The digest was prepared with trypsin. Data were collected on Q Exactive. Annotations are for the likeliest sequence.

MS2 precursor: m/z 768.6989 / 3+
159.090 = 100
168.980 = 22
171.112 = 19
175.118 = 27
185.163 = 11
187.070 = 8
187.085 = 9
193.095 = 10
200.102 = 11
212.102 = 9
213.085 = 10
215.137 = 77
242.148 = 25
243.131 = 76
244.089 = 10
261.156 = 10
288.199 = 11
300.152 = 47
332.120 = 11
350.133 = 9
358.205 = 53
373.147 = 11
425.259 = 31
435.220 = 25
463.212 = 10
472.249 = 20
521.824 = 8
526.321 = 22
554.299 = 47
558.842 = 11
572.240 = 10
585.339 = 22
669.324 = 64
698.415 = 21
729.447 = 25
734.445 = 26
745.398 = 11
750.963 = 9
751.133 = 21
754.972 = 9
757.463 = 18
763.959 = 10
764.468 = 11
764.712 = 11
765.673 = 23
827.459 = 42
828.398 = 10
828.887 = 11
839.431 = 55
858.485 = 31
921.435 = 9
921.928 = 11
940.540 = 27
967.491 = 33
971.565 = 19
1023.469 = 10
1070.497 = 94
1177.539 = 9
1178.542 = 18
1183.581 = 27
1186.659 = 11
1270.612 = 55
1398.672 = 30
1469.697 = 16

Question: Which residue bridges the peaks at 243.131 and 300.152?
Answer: Difference 57.021, in line with glycine (G) (residue mass 57.021).

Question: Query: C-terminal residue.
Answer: That is arginine (R).

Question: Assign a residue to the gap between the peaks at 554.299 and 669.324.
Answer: The interval measures 115.025 and matches aspartate (D), residue mass 115.027.

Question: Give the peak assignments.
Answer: 175.118 = y1, 288.199 = y2, 425.259 = y3, 554.299 = y4, 669.324 = y5, 839.431 = y7, 967.491 = y8, 1070.497 = y9, 1183.581 = y10, 1270.612 = y11, 1398.672 = y12, 1469.697 = y13, 828.398 = y15 2+, 921.435 = y16 2+, 243.131 = b2, 300.152 = b3, 463.212 = b4, 215.137 = a2, 435.220 = a4, 171.112 = int. AV, 187.070 = int. EG, 200.102 = int. AQ, 332.120 = int. EGY-H2O, 350.133 = int. EGY, 373.147 = int. WGE, 159.090 = Imm-W

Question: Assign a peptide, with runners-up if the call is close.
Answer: LEGYWGEAQSLCQAVDEHLR
Confidence: 0.99